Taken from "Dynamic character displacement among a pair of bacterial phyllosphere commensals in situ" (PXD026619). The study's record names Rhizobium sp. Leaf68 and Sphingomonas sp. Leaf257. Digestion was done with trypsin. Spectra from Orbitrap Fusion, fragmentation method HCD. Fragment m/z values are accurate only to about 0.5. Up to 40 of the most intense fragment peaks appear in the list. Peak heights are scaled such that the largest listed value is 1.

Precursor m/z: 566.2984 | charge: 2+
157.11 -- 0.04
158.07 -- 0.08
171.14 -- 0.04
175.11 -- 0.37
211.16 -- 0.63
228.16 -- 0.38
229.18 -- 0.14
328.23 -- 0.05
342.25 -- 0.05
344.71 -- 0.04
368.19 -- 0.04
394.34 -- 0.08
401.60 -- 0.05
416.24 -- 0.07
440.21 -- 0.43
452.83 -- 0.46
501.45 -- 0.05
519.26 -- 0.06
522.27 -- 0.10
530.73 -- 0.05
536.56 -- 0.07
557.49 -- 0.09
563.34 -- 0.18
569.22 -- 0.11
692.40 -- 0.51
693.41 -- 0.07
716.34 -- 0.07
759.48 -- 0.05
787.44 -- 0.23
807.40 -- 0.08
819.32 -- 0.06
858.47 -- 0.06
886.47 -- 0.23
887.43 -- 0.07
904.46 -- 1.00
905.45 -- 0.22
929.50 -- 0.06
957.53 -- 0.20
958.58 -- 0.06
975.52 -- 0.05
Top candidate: ARPDEFAVAR
Reliability: 99%
Alternatives: none
Mods: none; Theoretical neutral mass: 1130.5833 Da; Mass error: -0.9 ppm; Precursor neutral mass: 1130.582 Da; Residues whose order the peaks leave open: none
What each peak is: y(8)+ (904.46), b(2)-NH3+ (211.16), y(6)+ (692.40), y(8)++ (452.83), b(4)+ (440.21), b(2)+ (228.16), y(1)+ (175.11), b(8)+ (886.47), b(7)+ (787.44), y(8)+ isotope (905.45), b(9)+ (957.53), y(5)+ (563.34), b(5)+ (569.22), y(9)-H2O++ or y(9)-NH3++ (522.27), precursor-H2O++ (557.49), y(7)+ (807.40), y(1)-NH3+ (158.07), y(6)+ isotope (693.41), b(6)+ (716.34), y(4)+ (416.24), a(9)+ (929.50), a(8)+ (858.47), b(9)+ isotope (958.58), y(3)-NH3+ (328.23), a(7)+ (759.48), y(9)++ (530.73), y(1)-H2O+ (157.11)